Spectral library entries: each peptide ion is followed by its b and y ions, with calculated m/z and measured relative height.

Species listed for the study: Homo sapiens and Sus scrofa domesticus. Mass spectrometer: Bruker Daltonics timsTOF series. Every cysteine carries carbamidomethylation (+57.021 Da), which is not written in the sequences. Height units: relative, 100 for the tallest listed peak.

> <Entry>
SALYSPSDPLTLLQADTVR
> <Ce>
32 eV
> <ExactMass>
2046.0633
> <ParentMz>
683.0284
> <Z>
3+
M/Z|Int.|label
272.160|81|b(3)
435.224|61|b(4)
522.256|39|b(5)
561.299|60|y(5)
613.859|35|y(11)^2+
671.372|9|y(12)^2+
689.358|100|y(6)
763.415|77|y(14)^2+
802.442|73|y(7)
821.368|9|b(8)
888.462|66|y(16)^2+
915.526|10|y(8)
1129.658|61|y(10)
1226.710|25|y(11)
1486.779|9|b(14)
//

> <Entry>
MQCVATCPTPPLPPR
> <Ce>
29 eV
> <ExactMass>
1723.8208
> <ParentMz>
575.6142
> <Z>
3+
M/Z|Int.|label
290.184|99|y(5)^2+
338.711|53|y(6)^2+
369.224|57|y(3)
420.137|63|b(3)
482.309|67|y(4)
579.361|53|y(5)
590.242|60|b(5)
676.414|100|y(6)
691.290|73|b(6)
777.462|33|y(7)
874.515|57|y(8)
//

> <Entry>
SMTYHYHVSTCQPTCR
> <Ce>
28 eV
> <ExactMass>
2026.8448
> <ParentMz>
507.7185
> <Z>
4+
M/Z|Int.|label
335.150|34|y(2)
436.197|41|y(3)
533.250|61|y(4)
553.740|100|b(9)^2+
684.279|56|b(11)^2+
783.313|70|b(6)
905.393|14|y(14)^2+
920.372|15|b(7)
922.387|58|y(7)
1009.419|34|y(8)
1019.440|33|b(8)
//

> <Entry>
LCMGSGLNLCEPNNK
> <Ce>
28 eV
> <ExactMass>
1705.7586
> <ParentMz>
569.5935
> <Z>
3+
M/Z|Int.|label
375.199|90|y(3)
405.162|58|b(3)
472.251|15|y(4)
601.294|30|y(5)
761.325|14|y(6)
833.364|100|b(8)
1332.574|13|b(12)
//

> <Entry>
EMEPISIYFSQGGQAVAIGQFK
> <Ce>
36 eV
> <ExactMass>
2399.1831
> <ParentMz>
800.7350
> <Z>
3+
M/Z|Int.|label
261.090|55|b(2)
390.133|52|b(3)
422.240|33|y(3)
479.261|57|y(4)
487.186|20|b(4)
592.345|37|y(5)
600.270|27|b(5)
645.844|34|y(13)^2+
663.382|100|y(6)
687.302|34|b(6)
719.378|30|y(14)^2+
762.451|34|y(7)
800.386|66|b(7)
800.910|44|y(15)^2+
833.488|12|y(8)
961.547|5|y(9)
963.449|24|b(8)
1006.036|13|y(19)^2+
1018.568|14|y(10)
1075.589|15|y(11)
1110.518|15|b(9)
1203.648|16|y(12)
//

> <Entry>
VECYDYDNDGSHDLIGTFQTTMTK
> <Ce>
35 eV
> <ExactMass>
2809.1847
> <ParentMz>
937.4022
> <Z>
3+
M/Z|Int.|label
229.118|84|b(2)
248.160|100|y(2)
389.149|29|b(3)
480.249|97|y(4)
667.239|34|b(5)
709.355|89|y(6)
746.877|52|y(13)^2+
842.315|47|b(14)^2+
856.423|53|y(7)
977.892|62|b(17)^2+
990.952|68|y(18)^2+
1014.492|62|y(9)
1072.484|85|y(19)^2+
1129.997|55|y(20)^2+
1174.399|24|b(9)
1291.544|81|y(22)^2+
//

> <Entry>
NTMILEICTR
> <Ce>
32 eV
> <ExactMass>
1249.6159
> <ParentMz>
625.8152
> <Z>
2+
M/Z|Int.|label
216.098|33|b(2)
347.138|49|b(3)
436.197|71|y(3)
460.222|40|b(4)
549.281|64|y(4)
573.307|84|b(5)
678.324|100|y(5)
791.408|66|y(6)
904.492|75|y(7)
1035.533|49|y(8)
//

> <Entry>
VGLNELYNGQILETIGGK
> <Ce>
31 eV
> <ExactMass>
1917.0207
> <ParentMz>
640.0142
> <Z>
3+
M/Z|Int.|label
261.156|75|y(3)
359.211|19|y(7)^2+
374.240|57|y(4)
475.287|47|y(5)
513.267|39|b(5)
604.330|53|y(6)
626.351|52|b(6)
717.414|100|y(7)
789.414|84|b(7)
830.498|48|y(8)
903.457|37|b(8)
960.479|60|b(9)
1088.537|51|b(10)
1201.621|52|b(11)
//

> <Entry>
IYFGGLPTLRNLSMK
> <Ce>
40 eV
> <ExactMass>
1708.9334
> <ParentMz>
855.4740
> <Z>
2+
M/Z|Int.|label
278.153|79|y(2)
651.350|82|b(6)
748.403|66|b(7)
849.451|100|b(8)
861.497|49|y(7)
962.545|43|y(8)
1059.598|54|y(9)
//

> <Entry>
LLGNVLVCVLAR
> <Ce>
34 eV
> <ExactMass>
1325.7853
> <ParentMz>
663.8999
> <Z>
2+
M/Z|Int.|label
458.309|100|y(4)
618.339|54|y(5)
717.408|56|y(6)
830.492|98|y(7)
1043.603|37|y(9)
1100.625|72|y(10)
//

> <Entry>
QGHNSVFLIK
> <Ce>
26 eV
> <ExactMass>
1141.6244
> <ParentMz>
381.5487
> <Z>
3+
M/Z|Int.|label
260.197|43|y(2)
323.146|41|b(3)
373.281|61|y(3)
437.189|43|b(4)
520.349|100|y(4)
524.221|49|b(5)
619.418|46|y(5)
623.290|46|b(6)
770.358|20|b(7)
820.493|53|y(7)
//